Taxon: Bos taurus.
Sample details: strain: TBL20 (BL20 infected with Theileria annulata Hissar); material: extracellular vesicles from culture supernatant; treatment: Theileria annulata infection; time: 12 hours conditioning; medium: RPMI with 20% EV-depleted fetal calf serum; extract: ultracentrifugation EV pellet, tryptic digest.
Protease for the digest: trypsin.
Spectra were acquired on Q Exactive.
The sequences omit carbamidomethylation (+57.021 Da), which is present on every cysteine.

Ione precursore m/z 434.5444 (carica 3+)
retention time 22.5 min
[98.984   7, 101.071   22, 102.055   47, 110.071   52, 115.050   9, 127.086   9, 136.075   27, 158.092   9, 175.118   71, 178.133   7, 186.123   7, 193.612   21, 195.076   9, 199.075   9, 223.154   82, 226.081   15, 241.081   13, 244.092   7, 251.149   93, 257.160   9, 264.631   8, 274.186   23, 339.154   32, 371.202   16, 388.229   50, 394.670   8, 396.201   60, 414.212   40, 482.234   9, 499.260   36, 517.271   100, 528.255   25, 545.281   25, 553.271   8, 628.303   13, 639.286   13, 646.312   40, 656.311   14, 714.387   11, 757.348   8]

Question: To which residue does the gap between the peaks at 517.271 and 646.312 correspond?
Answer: The interval measures 129.041 and matches glutamate (E), residue mass 129.043.

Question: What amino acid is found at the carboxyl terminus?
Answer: R, that is, arginine.

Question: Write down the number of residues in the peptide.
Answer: The peptide is 10 residues long.

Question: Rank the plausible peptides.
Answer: HIYNQEENVR
Certainty: near certain, 99%

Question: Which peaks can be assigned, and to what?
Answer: 175.118 = y1 | 274.186 = y2 | 388.229 = y3 | 517.271 = y4 | 646.312 = y5 | 251.149 = b2 | 414.212 = b3 | 528.255 = b4 | 264.631 = b4 2+ | 656.311 = b5 | 158.092 = y1-NH3 | 257.160 = y2-NH3 | 371.202 = y3-NH3 | 499.260 = y4-H2O | 628.303 = y5-H2O | 757.348 = y6-NH3 | 396.201 = b3-H2O | 639.286 = b5-NH3 | 223.154 = a2 | 226.081 = internal EN-H2O | 244.092 = internal EN | 101.071 = imm(Q) | 102.055 = imm(E) | 110.071 = imm(H) | 136.075 = imm(Y)

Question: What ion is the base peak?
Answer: The signal at m/z 517.271 is annotated y4: the last 4 residues (ENVR), charge 1+.